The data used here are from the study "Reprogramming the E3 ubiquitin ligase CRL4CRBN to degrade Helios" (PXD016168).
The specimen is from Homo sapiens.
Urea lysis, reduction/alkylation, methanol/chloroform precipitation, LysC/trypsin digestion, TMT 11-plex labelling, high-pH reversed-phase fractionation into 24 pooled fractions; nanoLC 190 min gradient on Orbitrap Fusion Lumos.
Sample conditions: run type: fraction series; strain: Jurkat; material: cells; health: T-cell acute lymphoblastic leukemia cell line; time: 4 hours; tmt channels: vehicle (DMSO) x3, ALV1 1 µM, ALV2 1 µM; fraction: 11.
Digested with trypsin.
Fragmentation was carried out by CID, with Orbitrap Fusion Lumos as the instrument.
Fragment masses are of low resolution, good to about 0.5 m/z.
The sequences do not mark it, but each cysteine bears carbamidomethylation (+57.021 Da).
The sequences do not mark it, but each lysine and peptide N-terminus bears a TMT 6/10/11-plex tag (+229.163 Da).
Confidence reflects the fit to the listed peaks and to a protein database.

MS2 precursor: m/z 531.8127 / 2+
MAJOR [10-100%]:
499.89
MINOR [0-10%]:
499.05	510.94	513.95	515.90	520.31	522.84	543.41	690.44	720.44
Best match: LLSM(ox)PTR
Posterior probability: 0.80
What each peak is: precursor-H2O++ (522.84)